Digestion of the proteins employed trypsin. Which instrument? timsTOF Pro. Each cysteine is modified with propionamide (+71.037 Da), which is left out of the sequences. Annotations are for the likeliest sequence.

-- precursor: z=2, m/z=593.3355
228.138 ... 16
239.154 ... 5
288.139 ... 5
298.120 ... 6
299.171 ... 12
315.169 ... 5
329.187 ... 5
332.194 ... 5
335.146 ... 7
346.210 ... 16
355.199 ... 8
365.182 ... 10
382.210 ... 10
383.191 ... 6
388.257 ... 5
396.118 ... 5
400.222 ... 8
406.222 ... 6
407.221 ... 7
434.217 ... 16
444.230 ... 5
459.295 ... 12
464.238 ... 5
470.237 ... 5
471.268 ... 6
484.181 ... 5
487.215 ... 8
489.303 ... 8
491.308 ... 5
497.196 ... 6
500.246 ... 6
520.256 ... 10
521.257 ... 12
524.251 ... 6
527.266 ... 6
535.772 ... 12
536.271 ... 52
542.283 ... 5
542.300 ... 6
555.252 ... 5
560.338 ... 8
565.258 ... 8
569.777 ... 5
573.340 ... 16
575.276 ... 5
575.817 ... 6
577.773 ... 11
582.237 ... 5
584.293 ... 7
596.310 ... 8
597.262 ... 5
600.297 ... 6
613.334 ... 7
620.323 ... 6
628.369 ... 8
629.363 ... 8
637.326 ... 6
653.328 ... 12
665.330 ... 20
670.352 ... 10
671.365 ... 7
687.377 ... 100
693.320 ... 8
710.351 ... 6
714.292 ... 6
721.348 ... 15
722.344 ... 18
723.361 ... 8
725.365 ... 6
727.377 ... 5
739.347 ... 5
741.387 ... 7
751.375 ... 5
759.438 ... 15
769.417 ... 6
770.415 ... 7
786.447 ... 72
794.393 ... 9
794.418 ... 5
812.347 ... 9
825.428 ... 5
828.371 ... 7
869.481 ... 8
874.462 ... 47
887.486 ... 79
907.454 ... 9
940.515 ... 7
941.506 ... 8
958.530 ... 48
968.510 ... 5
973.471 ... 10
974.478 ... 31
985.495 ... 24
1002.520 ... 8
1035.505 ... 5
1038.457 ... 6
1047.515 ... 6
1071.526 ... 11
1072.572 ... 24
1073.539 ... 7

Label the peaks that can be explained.
y3+ +QAK = 346.210; y4+ +L = 459.295; y5+ +N = 573.340; y6+ +N = 687.377; y7+ +V = 786.447; y8+ +T = 887.486; y9+ +A = 958.530; y10+ +N = 1072.572; b2+ +LN = 228.138; b3+ +A = 299.171; b4+ +T = 400.222; b6+ +VN = 613.334; b7+ +N = 727.377; b9+ +LQ = 968.510; y3-NH3+ = 329.187; y6-NH3+ = 670.352; y7-NH3+ = 769.417; y8-H2O+ = 869.481; y9-H2O+ = 940.515; y9-NH3+ = 941.506; b4-H2O+ = 382.210; b4-NH3+ = 383.191; b6-NH3+ = 596.310; b7-NH3+ = 710.351; internal TVN = 315.169; internal NNLQ = 470.237

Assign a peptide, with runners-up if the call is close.
1. LNATVNNLQAK, probability 99%

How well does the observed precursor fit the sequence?
Compared with the calculated m/z (593.3329), the error amounts to +4.3 ppm.

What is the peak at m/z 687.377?
That peak, m/z 687.377, is y6+: the last 6 residues (NNLQAK), charge 1+.

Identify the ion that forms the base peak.
The annotation at m/z 687.377 is y6+, which stands for the last 6 residues (NNLQAK), charge 1+.